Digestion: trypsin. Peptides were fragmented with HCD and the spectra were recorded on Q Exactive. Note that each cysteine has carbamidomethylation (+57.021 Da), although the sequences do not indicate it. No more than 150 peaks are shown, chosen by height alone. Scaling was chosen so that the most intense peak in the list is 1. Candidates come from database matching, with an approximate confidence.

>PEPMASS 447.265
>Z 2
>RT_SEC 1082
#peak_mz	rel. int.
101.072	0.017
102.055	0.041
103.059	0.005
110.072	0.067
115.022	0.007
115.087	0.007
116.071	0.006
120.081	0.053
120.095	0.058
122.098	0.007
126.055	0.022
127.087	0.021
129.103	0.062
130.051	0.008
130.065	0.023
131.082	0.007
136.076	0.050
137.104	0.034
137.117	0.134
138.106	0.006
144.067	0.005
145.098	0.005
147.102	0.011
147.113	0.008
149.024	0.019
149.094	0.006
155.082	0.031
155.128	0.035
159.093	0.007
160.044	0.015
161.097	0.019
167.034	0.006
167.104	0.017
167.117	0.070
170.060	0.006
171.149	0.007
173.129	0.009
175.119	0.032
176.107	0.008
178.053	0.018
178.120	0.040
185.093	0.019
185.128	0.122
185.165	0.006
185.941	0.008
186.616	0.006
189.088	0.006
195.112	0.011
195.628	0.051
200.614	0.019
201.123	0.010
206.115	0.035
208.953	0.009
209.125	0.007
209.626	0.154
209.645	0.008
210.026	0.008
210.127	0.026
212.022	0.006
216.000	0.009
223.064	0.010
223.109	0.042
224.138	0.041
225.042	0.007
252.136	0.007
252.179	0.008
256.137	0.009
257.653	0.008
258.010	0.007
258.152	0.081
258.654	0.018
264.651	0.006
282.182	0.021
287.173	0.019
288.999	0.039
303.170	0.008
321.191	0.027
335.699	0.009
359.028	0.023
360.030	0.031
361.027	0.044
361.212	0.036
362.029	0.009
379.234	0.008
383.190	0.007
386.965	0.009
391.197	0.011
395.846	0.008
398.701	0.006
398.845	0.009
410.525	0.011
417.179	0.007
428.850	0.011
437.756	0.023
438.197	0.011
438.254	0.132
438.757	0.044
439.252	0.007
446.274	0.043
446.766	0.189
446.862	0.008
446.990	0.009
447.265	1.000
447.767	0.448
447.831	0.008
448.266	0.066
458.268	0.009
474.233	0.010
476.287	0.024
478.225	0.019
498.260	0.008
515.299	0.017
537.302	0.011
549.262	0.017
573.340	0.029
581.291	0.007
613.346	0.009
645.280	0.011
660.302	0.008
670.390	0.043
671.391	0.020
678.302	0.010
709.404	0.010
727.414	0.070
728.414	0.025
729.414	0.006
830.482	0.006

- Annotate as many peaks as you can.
  y1 = 185.128 | y2 = 282.182 | y3 = 379.234 | y4 = 476.287 | y5 = 573.340 | y5(2+) = 287.173 | y6 = 670.390 | y6(2+) = 335.699 | y7 = 727.414 | b2 = 224.138 | b3 = 321.191 | b4(2+) = 209.626 | b5 = 515.299 | b5(2+) = 258.152 | b7 = 709.404 | y1-H2O = 167.117 | parent(2+) = 447.265 | internal-GPP = 252.136 | b4(2+)+i = 210.127 | b5(2+)+i = 258.654 | parent(2+)+i = 447.767 | parent(2+)+2i = 448.266 | y6+i = 671.391 | y7+i = 728.414 | y7+2i = 729.414

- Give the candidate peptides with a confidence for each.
  R(+10)GPPPPPR(+10) (0.99)